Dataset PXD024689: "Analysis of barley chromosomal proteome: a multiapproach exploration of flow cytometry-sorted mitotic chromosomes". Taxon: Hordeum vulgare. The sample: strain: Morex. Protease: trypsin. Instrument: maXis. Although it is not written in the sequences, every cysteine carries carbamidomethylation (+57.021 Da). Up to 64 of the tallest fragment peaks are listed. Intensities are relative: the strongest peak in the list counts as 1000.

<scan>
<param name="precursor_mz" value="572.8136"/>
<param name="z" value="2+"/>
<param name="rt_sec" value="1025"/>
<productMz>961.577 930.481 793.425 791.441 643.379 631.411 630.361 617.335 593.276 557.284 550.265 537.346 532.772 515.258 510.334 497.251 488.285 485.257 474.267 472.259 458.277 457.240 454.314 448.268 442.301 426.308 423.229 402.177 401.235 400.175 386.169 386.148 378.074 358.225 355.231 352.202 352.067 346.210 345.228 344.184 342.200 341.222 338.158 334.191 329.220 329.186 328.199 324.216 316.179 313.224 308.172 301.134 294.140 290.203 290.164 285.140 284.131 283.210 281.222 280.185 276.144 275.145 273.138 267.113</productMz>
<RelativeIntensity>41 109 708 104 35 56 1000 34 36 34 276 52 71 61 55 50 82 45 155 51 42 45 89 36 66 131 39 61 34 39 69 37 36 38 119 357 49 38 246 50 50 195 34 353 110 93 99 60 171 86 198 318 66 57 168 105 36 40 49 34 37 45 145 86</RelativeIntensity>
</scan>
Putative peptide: LTHYGVEIGR - 0.99
Elemental formula: C51H81N15O15
Theoretical neutral mass: 1143.6037 Da
Bonds covered: 6 of 9
Taxon: Hordeum vulgare
Peak identities:
ion	m/z
y6	630.361
y7	793.425
b3	352.202
b3-H2O	334.191
y3	345.228
y4	474.267
y8	930.481
y3-NH3	328.199
internal-THY	402.177
b4	515.258
b4-H2O	497.251
b8^2	457.240